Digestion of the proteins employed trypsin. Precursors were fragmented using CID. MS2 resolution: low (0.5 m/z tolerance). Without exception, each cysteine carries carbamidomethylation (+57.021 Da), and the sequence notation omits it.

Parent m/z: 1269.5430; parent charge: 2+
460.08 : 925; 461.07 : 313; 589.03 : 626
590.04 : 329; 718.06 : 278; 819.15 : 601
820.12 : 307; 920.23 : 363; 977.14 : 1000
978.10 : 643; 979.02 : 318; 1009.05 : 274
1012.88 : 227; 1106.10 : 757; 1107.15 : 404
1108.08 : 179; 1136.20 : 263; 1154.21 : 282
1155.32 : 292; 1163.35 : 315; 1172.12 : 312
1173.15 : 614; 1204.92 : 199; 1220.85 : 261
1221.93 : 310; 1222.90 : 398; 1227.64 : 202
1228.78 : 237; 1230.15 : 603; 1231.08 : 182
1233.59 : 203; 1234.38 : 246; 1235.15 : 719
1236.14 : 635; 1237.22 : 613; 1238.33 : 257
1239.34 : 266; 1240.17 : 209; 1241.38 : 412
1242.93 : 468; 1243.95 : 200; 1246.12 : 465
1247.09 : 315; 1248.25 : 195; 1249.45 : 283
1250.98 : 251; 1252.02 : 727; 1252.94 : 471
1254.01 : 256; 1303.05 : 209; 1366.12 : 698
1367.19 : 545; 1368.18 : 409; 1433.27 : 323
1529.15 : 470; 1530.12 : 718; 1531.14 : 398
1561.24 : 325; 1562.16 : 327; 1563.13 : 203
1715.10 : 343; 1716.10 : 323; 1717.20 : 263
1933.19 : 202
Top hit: VLGYSSSEWYMEEGTTEEPMGR
Match confidence: 99%
Other contenders: none close
Formula: C109H160N26O40S2
Calculated monoisotopic mass: 2537.0727 Da
Share of listed intensity explained: 45%
Bond coverage: 11 of 21
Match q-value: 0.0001
Measured neutral mass: 2537.071 Da
Order not fixed by the main ion series: V1-L2, G3-W9, P19-R22
Identified fragments: 460.08 [y4], 461.07 [y4 iso1], 589.03 [y5], 718.06 [y6], 819.15 [y7], 820.12 [y7 iso1], 920.23 [y8], 977.14 [y9], 978.10 [y9 iso1], 1009.05 [b9], 1106.10 [y10], 1107.15 [y10 iso1], 1154.21 [b10-H2O], 1163.35 [y20^2], 1172.12 [b10], 1235.15 [y11], 1236.14 [y11 iso1], 1366.12 [y12], 1367.19 [y12 iso1], 1529.15 [y13], 1561.24 [b13], 1562.16 [b13 iso1]